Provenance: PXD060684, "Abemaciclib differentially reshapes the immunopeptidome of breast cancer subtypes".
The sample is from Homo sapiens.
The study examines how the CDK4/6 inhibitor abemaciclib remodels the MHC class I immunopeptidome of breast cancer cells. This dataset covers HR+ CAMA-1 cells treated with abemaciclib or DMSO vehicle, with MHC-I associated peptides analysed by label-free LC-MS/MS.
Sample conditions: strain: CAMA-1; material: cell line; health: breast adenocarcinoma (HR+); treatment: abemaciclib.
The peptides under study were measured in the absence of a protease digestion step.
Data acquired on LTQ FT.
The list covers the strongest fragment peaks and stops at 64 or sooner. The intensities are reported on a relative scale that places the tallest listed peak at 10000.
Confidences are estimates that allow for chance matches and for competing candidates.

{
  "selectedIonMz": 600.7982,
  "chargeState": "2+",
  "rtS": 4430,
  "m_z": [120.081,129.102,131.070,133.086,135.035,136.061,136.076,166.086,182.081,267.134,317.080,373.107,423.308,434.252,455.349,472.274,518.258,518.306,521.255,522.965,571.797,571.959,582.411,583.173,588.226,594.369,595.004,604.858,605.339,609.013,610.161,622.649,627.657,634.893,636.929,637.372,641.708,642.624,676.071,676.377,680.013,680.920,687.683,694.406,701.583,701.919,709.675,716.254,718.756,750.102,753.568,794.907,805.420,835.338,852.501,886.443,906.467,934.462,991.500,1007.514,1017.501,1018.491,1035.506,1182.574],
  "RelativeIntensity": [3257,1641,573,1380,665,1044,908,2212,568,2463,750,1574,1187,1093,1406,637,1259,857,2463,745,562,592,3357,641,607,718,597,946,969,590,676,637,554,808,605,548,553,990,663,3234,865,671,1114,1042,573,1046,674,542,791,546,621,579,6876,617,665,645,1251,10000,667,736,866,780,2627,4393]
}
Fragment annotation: y1 +F 166.086 | y2 +T 267.134 | b4 518.306 | b5 +S 605.339 | b6 +A 676.377 | b7 +E 805.420 | b8 +E 934.462 | b9 +T 1035.506 | b9^2 518.258 | b9-H2O 1017.501 | b9-NH3 1018.491 | a8 906.467 | a9 1007.514 | imm. F 120.081
Best hit: RLFTSAEETF, 0.99
Molecular formula: C54H81N13O18; Mass error: -0.3 ppm; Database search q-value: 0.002; From protein: Protein arginine N-methyltransferase 3 (PRMT3, O60678); Location: 55-64; Observed mass: 1199.582 Da; Order taken from the database: R1-T4